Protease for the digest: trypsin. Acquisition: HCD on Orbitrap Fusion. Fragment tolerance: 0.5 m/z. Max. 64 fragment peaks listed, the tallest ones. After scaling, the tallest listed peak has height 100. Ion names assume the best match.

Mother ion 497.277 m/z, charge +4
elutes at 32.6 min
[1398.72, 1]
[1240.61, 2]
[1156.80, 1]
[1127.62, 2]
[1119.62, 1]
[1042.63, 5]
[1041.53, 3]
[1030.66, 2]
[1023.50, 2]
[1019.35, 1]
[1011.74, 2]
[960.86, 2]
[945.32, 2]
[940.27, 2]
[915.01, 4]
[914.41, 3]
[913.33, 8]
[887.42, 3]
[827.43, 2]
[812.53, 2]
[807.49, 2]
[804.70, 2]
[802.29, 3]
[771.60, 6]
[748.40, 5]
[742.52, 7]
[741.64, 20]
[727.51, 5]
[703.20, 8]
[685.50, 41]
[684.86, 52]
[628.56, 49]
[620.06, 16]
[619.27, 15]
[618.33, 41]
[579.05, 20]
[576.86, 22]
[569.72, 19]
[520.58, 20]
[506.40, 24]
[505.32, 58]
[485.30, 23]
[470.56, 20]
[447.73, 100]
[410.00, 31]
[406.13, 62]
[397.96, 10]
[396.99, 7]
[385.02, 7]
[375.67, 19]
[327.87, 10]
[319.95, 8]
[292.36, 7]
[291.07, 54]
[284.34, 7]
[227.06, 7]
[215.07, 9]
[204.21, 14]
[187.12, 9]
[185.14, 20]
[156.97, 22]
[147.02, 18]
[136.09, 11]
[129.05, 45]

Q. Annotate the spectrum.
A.
y1	147.02
y2	204.21
y3	291.07
y4	406.13
y5	505.32
y6	618.33
y9	945.32
b6	703.20
b8	913.33
b9	1041.53
b10^2+	579.05
b11^2+	628.56
b12^2+	684.86
b13^2+	741.64
y1-18	129.05
y2-17	187.12
y8-18	812.53
b10-18^2+	569.72
y5 M+1	506.40
y6 M+1	619.27
b8 M+1	914.41

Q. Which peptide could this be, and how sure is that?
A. TDSRDKPLKDVIIVDSGK
P(correct): 99%

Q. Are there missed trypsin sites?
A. 2; cleavage was missed after R4 and K9.

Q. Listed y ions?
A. y1, y2, y3, y4, y5, y6 and y9.